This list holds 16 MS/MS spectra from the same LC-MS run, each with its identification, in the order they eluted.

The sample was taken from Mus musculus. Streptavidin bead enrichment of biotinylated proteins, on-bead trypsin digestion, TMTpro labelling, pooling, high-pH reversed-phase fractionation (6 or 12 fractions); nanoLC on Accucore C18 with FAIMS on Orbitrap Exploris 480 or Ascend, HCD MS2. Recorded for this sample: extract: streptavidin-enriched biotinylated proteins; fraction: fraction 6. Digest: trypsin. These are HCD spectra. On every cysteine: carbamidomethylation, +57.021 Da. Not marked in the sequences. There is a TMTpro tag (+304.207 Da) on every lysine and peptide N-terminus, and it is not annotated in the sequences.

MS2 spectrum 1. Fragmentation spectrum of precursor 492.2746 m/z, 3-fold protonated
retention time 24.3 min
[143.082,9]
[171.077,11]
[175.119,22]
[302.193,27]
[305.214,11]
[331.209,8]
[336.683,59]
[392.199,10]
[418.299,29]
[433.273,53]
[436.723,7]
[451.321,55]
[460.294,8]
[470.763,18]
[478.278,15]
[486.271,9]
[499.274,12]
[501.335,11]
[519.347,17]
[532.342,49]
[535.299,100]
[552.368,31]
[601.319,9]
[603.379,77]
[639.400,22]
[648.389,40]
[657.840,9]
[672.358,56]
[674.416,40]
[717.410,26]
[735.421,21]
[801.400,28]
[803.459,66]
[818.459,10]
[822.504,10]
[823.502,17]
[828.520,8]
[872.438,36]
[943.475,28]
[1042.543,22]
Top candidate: QVAAEHGFGVR - high, 99%
Modified residues: only the fixed ones | Error: +0.5 ppm | Protein match: Neuroendocrine convertase 2 (Pcsk2, P21661) | Observed mass: 1473.802 Da
Marked peaks: 143.082 is internal AA, 175.119 is y1, 305.214 is tag ion, 331.209 is y3, 336.683 is y6^2, 392.199 is y7-H2O^2, 433.273 is b1, 436.723 is y8^2, 470.763 is b6^2, 478.278 is y4, 486.271 is p-H2O^3, 499.274 is b7^2, 532.342 is b2, 535.299 is y5, 601.319 is b9^2, 603.379 is b3, 672.358 is y6, 674.416 is b4, 801.400 is y7, 803.459 is b5, 872.438 is y8, 943.475 is y9, 1042.543 is y10

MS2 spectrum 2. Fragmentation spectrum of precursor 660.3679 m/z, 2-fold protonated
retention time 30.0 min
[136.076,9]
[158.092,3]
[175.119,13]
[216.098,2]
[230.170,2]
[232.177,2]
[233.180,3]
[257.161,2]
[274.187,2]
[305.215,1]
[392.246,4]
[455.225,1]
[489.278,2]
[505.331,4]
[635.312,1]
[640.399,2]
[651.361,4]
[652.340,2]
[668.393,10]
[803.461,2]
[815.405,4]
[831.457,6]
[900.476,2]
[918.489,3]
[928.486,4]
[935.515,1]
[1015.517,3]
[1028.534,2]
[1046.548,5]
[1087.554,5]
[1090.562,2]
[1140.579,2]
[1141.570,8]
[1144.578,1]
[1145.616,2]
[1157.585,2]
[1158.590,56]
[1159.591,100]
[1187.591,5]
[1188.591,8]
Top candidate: SLYYNISR - high, 99%
Modified residues: only the fixed ones | Error: +0.5 ppm | Protein match: Receptor-type tyrosine-protein phosphatase T (Ptprt, Q99M80) | Observed mass: 1318.721 Da
Marked peaks: 136.076 is imm Y, 158.092 is y1-NH3, 175.119 is y1, 305.215 is tag ion, 392.246 is b1, 489.278 is y4, 505.331 is b2, 635.312 is y5-NH3, 640.399 is a3, 651.361 is p-H2O^2, 652.340 is y5, 668.393 is b3, 803.461 is a4, 815.405 is y6, 831.457 is b4, 928.486 is y7, 1145.616 is b7

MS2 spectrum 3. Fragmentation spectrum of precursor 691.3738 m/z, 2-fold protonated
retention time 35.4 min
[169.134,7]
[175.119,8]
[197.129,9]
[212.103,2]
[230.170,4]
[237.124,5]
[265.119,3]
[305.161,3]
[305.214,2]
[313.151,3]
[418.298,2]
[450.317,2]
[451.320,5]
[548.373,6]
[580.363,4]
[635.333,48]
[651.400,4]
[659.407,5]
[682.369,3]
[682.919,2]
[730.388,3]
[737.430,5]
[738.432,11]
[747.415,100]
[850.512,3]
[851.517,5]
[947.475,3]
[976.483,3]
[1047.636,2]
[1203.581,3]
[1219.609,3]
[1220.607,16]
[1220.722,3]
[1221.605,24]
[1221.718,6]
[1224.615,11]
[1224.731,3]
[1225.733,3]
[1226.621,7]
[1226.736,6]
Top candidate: TNDPNTLFR - high, 99%
Modified residues: only the fixed ones | Error: +0.6 ppm | Protein match: RasGAP-activating-like protein 1 (Rasal1, Q9Z268) | Observed mass: 1380.733 Da
Marked peaks: 175.119 is y1, 212.103 is internal PN, 305.161 is y2-NH3, 305.214 is tag ion, 313.151 is internal PNT, 635.333 is b3, 682.369 is p-H2O^2, 730.388 is y6-NH3, 747.415 is y6, 947.475 is b6, 976.483 is y8

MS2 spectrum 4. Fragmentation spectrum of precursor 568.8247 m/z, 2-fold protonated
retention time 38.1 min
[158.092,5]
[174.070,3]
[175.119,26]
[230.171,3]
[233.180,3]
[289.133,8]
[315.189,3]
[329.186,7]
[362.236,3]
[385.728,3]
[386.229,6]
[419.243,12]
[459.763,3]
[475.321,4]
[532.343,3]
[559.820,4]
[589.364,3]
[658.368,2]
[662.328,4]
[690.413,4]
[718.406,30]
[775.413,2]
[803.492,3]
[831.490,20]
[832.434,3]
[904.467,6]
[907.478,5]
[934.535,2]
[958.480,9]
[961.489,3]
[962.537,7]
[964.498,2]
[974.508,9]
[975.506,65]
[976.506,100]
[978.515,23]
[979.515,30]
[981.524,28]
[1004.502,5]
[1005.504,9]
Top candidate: GLGGELMR - high, 99%
Modified residues: only the fixed ones | Error: +0.4 ppm | Protein match: Tubulin-specific chaperone D (Tbcd, Q8BYA0) | Observed mass: 1135.635 Da
Marked peaks: 158.092 is y1-NH3, 175.119 is y1, 289.133 is y2-NH3, 362.236 is b1, 419.243 is y3, 475.321 is b2, 532.343 is b3, 559.820 is p-H2O^2, 589.364 is b4, 662.328 is y6, 690.413 is a5, 718.406 is b5, 775.413 is y7, 803.492 is a6, 831.490 is b6, 934.535 is a7, 962.537 is b7

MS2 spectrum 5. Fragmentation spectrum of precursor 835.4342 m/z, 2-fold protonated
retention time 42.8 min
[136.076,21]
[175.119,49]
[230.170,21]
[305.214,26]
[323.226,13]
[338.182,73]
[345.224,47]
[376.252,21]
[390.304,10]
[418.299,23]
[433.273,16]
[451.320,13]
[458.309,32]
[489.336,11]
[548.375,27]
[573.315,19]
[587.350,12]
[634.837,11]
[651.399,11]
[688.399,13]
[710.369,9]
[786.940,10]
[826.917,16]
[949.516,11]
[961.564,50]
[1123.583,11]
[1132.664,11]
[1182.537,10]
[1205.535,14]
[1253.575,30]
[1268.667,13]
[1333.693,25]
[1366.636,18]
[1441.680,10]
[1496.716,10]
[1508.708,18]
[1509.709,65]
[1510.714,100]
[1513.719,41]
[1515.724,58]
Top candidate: LAATQQNWDYR - fairly high, 90%
Modified residues: only the fixed ones | Error: -0.4 ppm | Protein match: DDB1- and CUL4-associated factor 11 (Dcaf11, Q91VU6) | Observed mass: 1668.854 Da
Marked peaks: 136.076 is imm Y, 175.119 is y1, 305.214 is tag ion, 338.182 is y2, 390.304 is a1, 418.299 is b1, 489.336 is b2, 826.917 is p-NH3^2

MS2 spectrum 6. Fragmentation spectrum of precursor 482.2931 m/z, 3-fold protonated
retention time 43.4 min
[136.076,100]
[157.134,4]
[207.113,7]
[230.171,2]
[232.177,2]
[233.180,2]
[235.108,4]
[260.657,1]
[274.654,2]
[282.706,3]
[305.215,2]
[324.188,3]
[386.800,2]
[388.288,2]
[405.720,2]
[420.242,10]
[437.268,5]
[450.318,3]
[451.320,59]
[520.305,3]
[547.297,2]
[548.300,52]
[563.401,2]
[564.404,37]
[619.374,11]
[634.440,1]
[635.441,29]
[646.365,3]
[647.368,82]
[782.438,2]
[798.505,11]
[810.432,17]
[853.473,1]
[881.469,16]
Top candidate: DQVYALK - high, 99%
Modified residues: only the fixed ones | Error: -0.5 ppm | Protein match: Exportin-7 (Xpo7, Q9EPK7) | Observed mass: 1443.857 Da
Marked peaks: 136.076 is imm Y, 207.113 is internal YA-CO, 235.108 is internal YA, 282.706 is y2^2, 305.215 is tag ion, 420.242 is b1, 451.320 is y1, 520.305 is a2, 548.300 is b2, 564.404 is y2, 619.374 is a3, 635.441 is y3, 647.368 is b3, 782.438 is a4, 798.505 is y4, 810.432 is b4, 853.473 is a5, 881.469 is b5

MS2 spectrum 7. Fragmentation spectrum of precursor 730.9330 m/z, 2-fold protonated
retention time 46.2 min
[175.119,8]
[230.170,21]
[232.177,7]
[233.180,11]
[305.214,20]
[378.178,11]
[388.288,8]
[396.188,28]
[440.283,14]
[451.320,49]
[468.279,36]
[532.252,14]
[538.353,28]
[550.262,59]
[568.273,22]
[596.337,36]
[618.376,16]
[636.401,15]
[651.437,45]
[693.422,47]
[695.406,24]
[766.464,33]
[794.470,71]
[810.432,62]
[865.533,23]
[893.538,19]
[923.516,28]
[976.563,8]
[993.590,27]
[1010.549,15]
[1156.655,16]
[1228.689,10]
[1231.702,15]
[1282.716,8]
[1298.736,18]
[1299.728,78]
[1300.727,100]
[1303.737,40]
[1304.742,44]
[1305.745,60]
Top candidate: YQVDLSK - high, 99%
Modified residues: only the fixed ones | Error: -1.2 ppm | Protein match: Sodium/potassium-transporting ATPase subunit alpha-2 (Atp1a2, Q6PIE5) | Observed mass: 1459.851 Da
Marked peaks: 305.214 is tag ion, 440.283 is a1, 451.320 is y1, 468.279 is b1, 538.353 is y2, 596.337 is b2, 651.437 is y3, 695.406 is b3, 766.464 is y4, 810.432 is b4, 865.533 is y5, 923.516 is b5, 976.563 is y6-NH3, 993.590 is y6, 1010.549 is b6

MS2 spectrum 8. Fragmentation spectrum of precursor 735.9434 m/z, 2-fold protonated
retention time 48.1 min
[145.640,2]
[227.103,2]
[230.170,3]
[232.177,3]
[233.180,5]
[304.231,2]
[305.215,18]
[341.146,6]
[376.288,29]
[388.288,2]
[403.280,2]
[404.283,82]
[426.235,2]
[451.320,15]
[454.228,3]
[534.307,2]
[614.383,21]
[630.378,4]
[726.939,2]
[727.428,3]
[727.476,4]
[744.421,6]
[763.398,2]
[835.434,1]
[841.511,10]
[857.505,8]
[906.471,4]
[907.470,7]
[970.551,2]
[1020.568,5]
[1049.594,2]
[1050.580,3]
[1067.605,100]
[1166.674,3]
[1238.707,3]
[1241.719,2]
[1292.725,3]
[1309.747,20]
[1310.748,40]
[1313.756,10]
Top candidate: VPENIYK - high, 99%
Modified residues: only the fixed ones | Error: -1.1 ppm | Protein match: Leucine-rich PPR motif-containing protein, mitochondrial (Lrpprc, Q6PB66) | Observed mass: 1469.872 Da
Marked peaks: 227.103 is internal PE, 305.215 is tag ion, 341.146 is internal PEN, 376.288 is a1, 404.283 is b1, 451.320 is y1, 454.228 is internal PENI, 534.307 is y6^2, 614.383 is y2, 630.378 is b3, 726.939 is p-H2O^2, 727.428 is p-NH3^2, 744.421 is b4, 841.511 is y4, 857.505 is b5, 970.551 is y5, 1020.568 is b6, 1049.594 is y6-H2O, 1050.580 is y6-NH3, 1067.605 is y6

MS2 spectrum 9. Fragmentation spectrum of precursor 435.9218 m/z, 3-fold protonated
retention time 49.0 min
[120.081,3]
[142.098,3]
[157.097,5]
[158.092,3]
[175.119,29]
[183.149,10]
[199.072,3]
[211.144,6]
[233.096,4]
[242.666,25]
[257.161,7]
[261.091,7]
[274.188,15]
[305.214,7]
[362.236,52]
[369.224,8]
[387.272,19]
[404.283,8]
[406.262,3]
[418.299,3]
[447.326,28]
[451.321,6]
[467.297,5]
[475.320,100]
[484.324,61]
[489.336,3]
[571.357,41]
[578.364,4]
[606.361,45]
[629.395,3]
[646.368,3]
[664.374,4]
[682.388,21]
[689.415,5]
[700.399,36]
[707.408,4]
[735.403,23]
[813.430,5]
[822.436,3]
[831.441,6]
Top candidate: GIMESPIVR - high, 99%
Modified residues: only the fixed ones | Error: -0.9 ppm | Protein match: MAGUK p55 subfamily member 2 (Mpp2, Q9WV34) | Observed mass: 1304.744 Da
Marked peaks: 158.092 is y1-NH3, 175.119 is y1, 183.149 is internal PI-CO, 211.144 is internal PI, 233.096 is internal ME-CO, 242.666 is y4^2, 257.161 is y2-NH3, 261.091 is internal ME, 274.188 is y2, 305.214 is tag ion, 362.236 is b1, 387.272 is y3, 447.326 is a2, 467.297 is y4-NH3, 475.320 is b2, 484.324 is y4, 571.357 is y5, 578.364 is a3, 606.361 is b3, 682.388 is y6-H2O, 700.399 is y6, 707.408 is a4, 735.403 is b4, 813.430 is y7-H2O, 822.436 is b5, 831.441 is y7

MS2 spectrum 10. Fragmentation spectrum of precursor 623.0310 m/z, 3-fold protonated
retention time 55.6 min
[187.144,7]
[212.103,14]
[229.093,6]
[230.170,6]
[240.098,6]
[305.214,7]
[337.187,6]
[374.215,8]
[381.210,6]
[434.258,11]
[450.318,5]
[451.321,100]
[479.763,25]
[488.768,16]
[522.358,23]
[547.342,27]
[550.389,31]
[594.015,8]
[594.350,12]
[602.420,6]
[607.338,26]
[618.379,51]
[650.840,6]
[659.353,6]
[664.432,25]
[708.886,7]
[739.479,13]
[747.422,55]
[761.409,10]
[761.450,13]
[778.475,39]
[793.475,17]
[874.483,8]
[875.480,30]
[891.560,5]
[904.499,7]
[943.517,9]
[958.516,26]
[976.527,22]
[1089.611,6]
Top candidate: ELAEQTLNNVK - high, 99%
Modified residues: only the fixed ones | Error: +0.2 ppm | Protein match: ATP-dependent RNA helicase DDX1 (Ddx1, Q91VR5) | Observed mass: 1866.071 Da
Marked peaks: 229.093 is internal NN, 305.214 is tag ion, 434.258 is b1, 451.321 is y1, 547.342 is b2, 550.389 is y2, 618.379 is b3, 664.432 is y3, 747.422 is b4, 761.450 is y4-NH3, 778.475 is y4, 875.480 is b5, 891.560 is y5, 958.516 is b6-H2O, 976.527 is b6, 1089.611 is b7

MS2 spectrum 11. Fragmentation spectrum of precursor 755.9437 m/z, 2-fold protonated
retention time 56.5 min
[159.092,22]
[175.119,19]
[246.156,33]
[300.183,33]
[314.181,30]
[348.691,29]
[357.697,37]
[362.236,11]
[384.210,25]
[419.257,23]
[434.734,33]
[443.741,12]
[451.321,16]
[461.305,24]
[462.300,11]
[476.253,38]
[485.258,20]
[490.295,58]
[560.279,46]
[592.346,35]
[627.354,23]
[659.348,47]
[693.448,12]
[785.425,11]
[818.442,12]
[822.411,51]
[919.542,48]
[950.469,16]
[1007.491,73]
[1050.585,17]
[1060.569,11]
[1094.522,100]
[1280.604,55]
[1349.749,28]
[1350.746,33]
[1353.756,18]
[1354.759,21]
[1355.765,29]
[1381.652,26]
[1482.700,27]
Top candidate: GVMPELEK - high, 98%
Modified residues: only the fixed ones | Error: +0.4 ppm | Protein match: Solute carrier family 22 member 23 (Slc22a23, Q3UHH2) | Observed mass: 1509.873 Da
Marked peaks: 362.236 is b1, 451.321 is y1, 461.305 is b2, 592.346 is b3, 693.448 is y3, 818.442 is b5, 919.542 is y5, 1050.585 is y6, 1060.569 is b7

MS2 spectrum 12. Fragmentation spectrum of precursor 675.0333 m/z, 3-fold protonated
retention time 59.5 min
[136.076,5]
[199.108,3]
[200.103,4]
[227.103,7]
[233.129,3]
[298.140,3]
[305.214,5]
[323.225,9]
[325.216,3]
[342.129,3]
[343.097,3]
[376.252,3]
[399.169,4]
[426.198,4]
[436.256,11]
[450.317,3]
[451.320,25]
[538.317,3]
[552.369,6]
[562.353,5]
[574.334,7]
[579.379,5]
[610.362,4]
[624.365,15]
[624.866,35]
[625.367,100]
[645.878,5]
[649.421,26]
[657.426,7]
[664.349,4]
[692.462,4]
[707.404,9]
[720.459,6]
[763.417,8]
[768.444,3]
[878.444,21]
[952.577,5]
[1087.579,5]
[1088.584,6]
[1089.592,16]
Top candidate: MPMVDPEAQAPTK - high, 99%
Modified residues: only the fixed ones | Error: +0.3 ppm | Protein match: Muscarinic acetylcholine receptor M1 (Chrm1, P12657) | Observed mass: 2022.078 Da
Marked peaks: 298.140 is internal PEA, 305.214 is tag ion, 325.216 is y3^2, 342.129 is internal DPE, 426.198 is internal PEAQ, 436.256 is b1, 451.320 is y1, 552.369 is y2, 649.421 is y3, 664.349 is b3, 720.459 is y4, 763.417 is b4, 878.444 is b5

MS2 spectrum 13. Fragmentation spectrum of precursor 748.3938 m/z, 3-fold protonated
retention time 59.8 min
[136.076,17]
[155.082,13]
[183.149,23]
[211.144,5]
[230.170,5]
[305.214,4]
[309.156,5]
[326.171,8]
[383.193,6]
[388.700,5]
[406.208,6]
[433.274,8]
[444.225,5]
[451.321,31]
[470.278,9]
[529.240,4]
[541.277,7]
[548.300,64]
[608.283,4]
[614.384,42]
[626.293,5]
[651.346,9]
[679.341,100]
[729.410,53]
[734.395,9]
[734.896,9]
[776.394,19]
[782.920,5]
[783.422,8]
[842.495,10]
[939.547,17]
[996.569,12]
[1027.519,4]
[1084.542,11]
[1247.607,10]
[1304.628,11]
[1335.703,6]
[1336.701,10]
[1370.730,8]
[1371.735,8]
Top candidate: QDMPPPGGYGPIDYK - high, 99%
Modified residues: only the fixed ones | Error: +0.3 ppm | Protein match: NADH dehydrogenase [ubiquinone] 1 alpha subcomplex subunit 13 (Ndufa13, Q9ERS2) | Observed mass: 2242.160 Da
Marked peaks: 136.076 is imm Y, 155.082 is internal PG, 183.149 is internal PI-CO, 211.144 is internal PI, 305.214 is tag ion, 309.156 is internal PPGG, 326.171 is internal PID, 383.193 is internal GPID, 406.208 is internal PPPGG, 433.274 is b1, 451.321 is y1, 470.278 is y5^2, 529.240 is internal PPGGYG, 548.300 is b2, 614.384 is y2, 651.346 is a3, 679.341 is b3, 729.410 is y3, 734.395 is y11^2, 734.896 is y11^2+i, 776.394 is b4, 782.920 is y12^2, 783.422 is y12^2+i, 842.495 is y4, 939.547 is y5, 996.569 is y6, 1027.519 is b7, 1084.542 is b8, 1247.607 is b9, 1304.628 is b10, 1370.730 is y10, 1371.735 is y10+i

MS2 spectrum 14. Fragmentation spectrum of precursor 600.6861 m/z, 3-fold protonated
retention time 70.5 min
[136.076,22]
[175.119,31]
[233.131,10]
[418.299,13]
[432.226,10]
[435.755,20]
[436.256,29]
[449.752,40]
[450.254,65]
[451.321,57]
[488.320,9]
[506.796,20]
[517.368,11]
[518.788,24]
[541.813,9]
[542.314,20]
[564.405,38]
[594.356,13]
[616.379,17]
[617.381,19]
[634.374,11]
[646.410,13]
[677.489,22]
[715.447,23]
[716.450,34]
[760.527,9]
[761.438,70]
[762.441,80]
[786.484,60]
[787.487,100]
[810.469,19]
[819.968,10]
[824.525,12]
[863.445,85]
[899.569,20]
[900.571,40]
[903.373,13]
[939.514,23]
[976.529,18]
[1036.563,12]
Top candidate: TLDNDIM(+15.99)LIK - fairly high, 95%
Modified residues: oxidation on M7 | Error: +0.3 ppm | Observed mass: 1799.036 Da
Marked peaks: 451.321 is y1, 564.405 is y2, 634.374 is b3, 677.489 is y3, 760.527 is y4-CH4SO, 824.525 is y4, 863.445 is b5, 976.529 is b6

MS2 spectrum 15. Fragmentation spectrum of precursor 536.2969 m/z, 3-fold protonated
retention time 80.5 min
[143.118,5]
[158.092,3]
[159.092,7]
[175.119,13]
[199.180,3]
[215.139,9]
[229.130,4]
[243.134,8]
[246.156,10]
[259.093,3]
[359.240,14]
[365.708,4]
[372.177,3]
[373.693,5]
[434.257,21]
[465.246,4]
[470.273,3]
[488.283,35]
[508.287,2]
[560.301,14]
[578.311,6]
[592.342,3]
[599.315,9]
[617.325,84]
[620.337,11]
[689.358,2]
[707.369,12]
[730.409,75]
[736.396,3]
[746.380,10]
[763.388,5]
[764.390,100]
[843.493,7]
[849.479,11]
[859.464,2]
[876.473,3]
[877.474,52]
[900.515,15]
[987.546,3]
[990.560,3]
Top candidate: EWSGLLEELAR - high, 99%
Modified residues: only the fixed ones | Error: +0.1 ppm | Protein match: ATP-dependent 6-phosphofructokinase, platelet type (Pfkp, Q9WUA3) | Observed mass: 1605.869 Da
Marked peaks: 158.092 is y1-NH3, 159.092 is imm W, 175.119 is y1, 215.139 is internal LE-CO, 229.130 is y2-NH3, 243.134 is internal LE, 246.156 is y2, 259.093 is internal EE, 359.240 is y3, 365.708 is y6^2, 372.177 is internal LEE, 434.257 is b1, 470.273 is y4-H2O, 488.283 is y4, 578.311 is y10-H2O^2, 592.342 is a2, 599.315 is y5-H2O, 617.325 is y5, 620.337 is b2, 689.358 is b3-H2O, 707.369 is b3, 730.409 is y6, 736.396 is a4, 746.380 is b4-H2O, 764.390 is b4, 843.493 is y7, 849.479 is a5, 859.464 is b5-H2O, 877.474 is b5, 900.515 is y8, 987.546 is y9, 990.560 is b6

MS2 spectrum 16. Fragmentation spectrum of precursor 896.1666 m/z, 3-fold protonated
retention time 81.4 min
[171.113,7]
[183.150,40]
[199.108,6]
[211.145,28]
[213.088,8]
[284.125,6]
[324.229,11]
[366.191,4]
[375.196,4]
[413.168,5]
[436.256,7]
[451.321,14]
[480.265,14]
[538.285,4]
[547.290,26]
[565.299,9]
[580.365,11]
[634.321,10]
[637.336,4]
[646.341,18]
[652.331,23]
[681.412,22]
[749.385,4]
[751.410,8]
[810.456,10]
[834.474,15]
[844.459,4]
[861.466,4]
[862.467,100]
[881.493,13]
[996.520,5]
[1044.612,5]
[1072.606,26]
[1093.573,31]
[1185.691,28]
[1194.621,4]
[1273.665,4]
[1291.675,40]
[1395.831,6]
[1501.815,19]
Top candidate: MESPIPILPLPTPDAETEK - high, 99%
Modified residues: only the fixed ones | Error: -0.6 ppm | Observed mass: 2685.478 Da
Marked peaks: 171.113 is internal PT-CO, 183.150 is internal PI-CO, 199.108 is internal PT, 211.145 is internal PI, 213.088 is internal PD, 284.125 is internal PDA, 324.229 is internal IPI, 413.168 is internal PDAE, 436.256 is b1, 451.321 is y1, 538.285 is y7-H2O^2, 547.290 is y7^2, 565.299 is b2, 580.365 is y2, 634.321 is b3-H2O, 637.336 is y9-H2O^2, 646.341 is y9^2, 652.331 is b3, 681.412 is y3, 749.385 is b4, 751.410 is y11^2, 810.456 is y4, 834.474 is a5, 844.459 is b5-H2O, 862.467 is b5, 881.493 is y5, 996.520 is y6, 1044.612 is a7, 1072.606 is b7, 1093.573 is y7, 1185.691 is b8, 1194.621 is y8, 1273.665 is y9-H2O, 1291.675 is y9, 1395.831 is b10, 1501.815 is y11